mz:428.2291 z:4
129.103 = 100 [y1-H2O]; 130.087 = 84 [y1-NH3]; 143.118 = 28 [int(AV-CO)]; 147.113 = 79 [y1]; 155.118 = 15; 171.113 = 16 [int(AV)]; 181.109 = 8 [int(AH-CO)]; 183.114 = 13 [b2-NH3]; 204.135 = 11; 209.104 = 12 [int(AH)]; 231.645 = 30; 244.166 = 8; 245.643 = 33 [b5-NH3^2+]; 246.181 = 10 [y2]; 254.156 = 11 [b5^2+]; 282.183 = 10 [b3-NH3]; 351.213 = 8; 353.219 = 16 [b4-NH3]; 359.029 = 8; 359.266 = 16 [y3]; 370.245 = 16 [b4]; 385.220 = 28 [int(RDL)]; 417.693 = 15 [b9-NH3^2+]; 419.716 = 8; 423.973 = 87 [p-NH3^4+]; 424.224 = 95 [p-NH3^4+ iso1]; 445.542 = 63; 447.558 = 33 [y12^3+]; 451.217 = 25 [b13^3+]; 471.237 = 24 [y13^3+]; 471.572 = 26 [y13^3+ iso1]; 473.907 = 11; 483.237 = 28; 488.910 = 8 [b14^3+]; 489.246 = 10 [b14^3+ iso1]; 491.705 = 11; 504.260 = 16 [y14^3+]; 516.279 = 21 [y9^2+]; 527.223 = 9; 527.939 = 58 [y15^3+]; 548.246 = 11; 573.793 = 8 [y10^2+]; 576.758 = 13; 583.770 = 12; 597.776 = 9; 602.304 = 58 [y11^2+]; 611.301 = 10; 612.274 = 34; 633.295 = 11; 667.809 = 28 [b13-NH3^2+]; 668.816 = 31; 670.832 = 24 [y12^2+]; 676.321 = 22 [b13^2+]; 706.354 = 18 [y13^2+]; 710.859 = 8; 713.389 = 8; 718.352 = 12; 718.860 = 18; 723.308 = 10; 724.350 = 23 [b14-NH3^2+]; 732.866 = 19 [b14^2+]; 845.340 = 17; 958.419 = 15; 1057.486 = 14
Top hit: KAVAHGDGDTQRDLVK, 99%
PTMs: none
Formula: C71H120N24O25
Calculated monoisotopic mass: 1708.8856 Da
Explained intensity: 71%
Bond coverage: 10 of 15
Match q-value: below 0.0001
Organism: Mus musculus
Observed mass: 1708.887 Da

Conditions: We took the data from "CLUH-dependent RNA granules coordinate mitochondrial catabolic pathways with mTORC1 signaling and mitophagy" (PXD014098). Sample: Mus musculus. Experimental condition: material: primary hepatocytes; genotype: liver-specific Cluh knockout. Proteolytic enzyme: trypsin. MS/MS on Q Exactive, fragmentation by HCD.